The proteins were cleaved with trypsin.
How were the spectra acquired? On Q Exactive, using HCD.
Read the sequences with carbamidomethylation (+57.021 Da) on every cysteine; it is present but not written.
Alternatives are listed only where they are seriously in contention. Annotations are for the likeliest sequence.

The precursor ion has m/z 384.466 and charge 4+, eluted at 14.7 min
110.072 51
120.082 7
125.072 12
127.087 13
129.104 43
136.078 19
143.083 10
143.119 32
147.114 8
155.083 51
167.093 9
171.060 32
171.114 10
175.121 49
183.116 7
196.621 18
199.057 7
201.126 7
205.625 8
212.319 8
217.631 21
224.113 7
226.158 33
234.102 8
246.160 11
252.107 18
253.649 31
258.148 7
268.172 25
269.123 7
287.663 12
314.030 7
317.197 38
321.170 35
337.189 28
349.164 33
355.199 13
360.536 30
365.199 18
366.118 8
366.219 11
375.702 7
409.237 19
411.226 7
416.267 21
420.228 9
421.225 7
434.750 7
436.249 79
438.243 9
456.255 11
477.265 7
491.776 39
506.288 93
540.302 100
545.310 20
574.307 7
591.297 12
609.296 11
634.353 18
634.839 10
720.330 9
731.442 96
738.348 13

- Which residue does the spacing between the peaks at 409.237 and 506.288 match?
  The match is proline (P): gap 97.051, residue mass 97.053.

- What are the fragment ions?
  y1 (175.121) | y3 (409.237) | y4 (506.288) | y4^2 (253.649) | y6 (731.442) | y6^2 (366.219) | y7^2 (434.750) | y9^2 (491.776) | y10^2 (540.302) | y10^3 (360.536) | y12^2 (634.353) | b2 (155.083) | b3 (268.172) | b4 (355.199) | b5 (456.255) | b4-H2O (337.189) | b5-H2O (438.243) | a2 (127.087) | internal GL-CO (143.119) | internal GL (171.114) | internal LS-H2O (183.116) | internal LS (201.126) | internal PK (226.158) | internal GLS (258.148) | internal PGGH (349.164) | imm. H (110.072)

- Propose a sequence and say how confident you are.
  PGLSTPGGHPKPPHR [0.99]

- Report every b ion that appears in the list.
  b2, b3, b4 and b5.